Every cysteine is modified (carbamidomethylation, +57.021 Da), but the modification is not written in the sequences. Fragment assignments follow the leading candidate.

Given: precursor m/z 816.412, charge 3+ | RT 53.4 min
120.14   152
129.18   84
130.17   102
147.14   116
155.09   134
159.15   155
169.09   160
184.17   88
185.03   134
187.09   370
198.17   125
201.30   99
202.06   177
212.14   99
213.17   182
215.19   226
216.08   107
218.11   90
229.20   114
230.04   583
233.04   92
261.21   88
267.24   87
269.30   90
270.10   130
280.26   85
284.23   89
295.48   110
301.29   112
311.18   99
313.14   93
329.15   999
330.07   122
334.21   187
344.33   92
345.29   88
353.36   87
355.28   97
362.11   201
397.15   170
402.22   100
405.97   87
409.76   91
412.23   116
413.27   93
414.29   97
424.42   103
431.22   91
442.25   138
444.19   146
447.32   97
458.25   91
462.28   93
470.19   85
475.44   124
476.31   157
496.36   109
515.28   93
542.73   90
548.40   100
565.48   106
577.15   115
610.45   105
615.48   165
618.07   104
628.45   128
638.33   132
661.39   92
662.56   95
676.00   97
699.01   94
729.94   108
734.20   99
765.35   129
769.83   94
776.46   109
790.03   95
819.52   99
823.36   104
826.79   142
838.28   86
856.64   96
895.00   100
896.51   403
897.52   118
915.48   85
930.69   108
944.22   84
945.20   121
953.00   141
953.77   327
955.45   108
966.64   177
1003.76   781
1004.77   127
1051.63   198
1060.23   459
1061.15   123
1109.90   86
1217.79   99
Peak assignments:
147.14,y1
362.11,y3
476.31,y4
577.15,y5
819.52,y7
966.64,y8
729.94,y12++
765.35,y13++
896.51,y15++
953.00,y16++
1003.76,y17++
1060.23,y18++
1109.90,y19++
230.04,b2
329.15,b3
442.25,b4
458.25,y4-H2O
311.18,b3-H2O
638.33,b6-H2O
202.06,a2
120.14,immonium F
Top hit: NDVITIFDALQNHFELTNNTK
Confidence: confident, 99%
Modifications: none
Formula: C108H167N29O36
Share of listed intensity explained: 37%
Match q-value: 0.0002

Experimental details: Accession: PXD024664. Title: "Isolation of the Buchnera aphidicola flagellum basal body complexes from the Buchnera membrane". Organism of origin: Buchnera aphidicola str. APS (Acyrthosiphon pisum). Digest: trypsin. The data come from Orbitrap Fusion. Fragment m/z values are accurate only to about 0.5.